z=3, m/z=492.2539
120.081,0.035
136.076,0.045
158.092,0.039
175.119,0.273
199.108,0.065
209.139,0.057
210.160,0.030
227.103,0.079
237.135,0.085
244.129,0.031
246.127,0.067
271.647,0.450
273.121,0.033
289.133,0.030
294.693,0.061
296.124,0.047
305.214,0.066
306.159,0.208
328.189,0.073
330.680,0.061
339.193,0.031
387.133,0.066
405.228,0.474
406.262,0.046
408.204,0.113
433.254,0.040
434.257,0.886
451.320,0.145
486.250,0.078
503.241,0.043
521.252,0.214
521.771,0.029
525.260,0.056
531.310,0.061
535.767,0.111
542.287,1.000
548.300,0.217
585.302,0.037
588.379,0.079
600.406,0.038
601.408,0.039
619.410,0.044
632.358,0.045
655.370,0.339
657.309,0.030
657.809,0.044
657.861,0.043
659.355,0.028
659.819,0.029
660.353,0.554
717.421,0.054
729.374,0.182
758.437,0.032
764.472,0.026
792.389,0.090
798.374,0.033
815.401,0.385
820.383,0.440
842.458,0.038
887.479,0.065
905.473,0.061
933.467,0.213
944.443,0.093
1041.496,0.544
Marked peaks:
mz,ion
542.287,y4
434.257,b1
660.353,b3
1041.496,y8
405.228,y3
271.647,y4 2+
820.383,b4
815.401,y6
655.370,y5
175.119,y1
521.252,y8 2+
933.467,b5
306.159,y2
408.204,y6 2+
535.767,b6 2+
944.443,y7
792.389,a4
237.135,int HV
227.103,int PE
486.250,precursor-H2O 3+
328.189,y5 2+
387.133,int PEC[+57.0215]
305.214,intact tag
199.108,int PE-CO
905.473,a5
531.310,b2
209.139,int HV-CO
525.260,y4-NH3
406.262,a1
632.358,a3
158.092,y1-NH3
585.302,b7 2+
798.374,y6-NH3
289.133,y2-NH3
Likeliest peptide: [+304.2071]-EPEC[+57.0215]IHVMR
How sure: confident, 99%
Calculated mass: 1473.7393 Da
Mass error: +0.4 ppm
Matched intensity: 81%
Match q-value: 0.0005
Source protein: Heat shock 70 kDa protein 12A (Hspa12a, Q8K0U4)
Observed mass: 1473.740 Da

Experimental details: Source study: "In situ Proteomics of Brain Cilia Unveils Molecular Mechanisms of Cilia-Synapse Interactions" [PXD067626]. Source species: Mus musculus. Conditions of this sample: extract: streptavidin-enriched biotinylated proteins; fraction: fraction 4. The protein sample was treated with trypsin for digestion. The technique used to fragment the peptides was HCD.